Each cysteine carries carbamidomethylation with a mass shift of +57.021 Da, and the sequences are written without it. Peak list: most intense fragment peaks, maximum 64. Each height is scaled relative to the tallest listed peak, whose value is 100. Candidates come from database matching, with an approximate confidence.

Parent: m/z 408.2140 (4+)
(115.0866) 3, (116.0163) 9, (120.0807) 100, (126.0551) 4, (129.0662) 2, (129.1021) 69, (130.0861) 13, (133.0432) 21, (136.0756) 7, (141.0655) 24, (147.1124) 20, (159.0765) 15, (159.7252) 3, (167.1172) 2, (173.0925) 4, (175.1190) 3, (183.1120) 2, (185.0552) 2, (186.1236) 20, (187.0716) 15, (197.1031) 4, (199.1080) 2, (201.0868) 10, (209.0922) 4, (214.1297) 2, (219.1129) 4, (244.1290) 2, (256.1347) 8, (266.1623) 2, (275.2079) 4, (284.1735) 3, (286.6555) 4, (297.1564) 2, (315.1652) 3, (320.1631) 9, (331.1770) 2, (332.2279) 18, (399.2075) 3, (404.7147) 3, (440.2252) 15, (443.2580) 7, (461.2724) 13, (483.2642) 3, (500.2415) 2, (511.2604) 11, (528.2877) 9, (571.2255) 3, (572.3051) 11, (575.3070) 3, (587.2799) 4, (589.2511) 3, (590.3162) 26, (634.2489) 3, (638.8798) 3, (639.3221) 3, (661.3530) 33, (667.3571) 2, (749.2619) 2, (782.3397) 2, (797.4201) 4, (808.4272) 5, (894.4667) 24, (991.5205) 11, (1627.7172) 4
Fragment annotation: y1-18 at 129.1021, y1-17 at 130.0861, y1 at 147.1124, b2-17 at 197.1031, b2 at 214.1297, b5^2 at 256.1347, y2-18 at 266.1623, y2 at 284.1735, internal-AQP at 297.1564, b6^2 at 320.1631, y9^3 at 331.1770, y7^2 at 399.2075, b4 at 440.2252, a5 at 483.2642, y4 at 500.2415, b5 at 511.2604, y5 at 587.2799, b6 at 639.3221, y7 at 797.4201, y8 at 894.4667, y9 at 991.5205
Interpretation: GRPEAQPPPLSSEHK 0.99
Chemical formula: C70H112N22O23 | Calculated mass: 1628.8271 Da | Mass error: -0.1 ppm | Explained intensity: 34% | Species: Homo sapiens | Precursor neutral mass: 1628.827 Da | Residues whose order the peaks leave open: G1-R2, P3-E4, P9-L10, S12-E13

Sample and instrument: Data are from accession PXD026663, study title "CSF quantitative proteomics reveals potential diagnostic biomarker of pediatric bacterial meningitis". Species of origin: Homo sapiens. Sample details: material: cerebrospinal fluid. Digestion enzyme: trypsin. The peptides were measured on Q Exactive. Charge deconvolution was applied to those fragments whose charge was readable.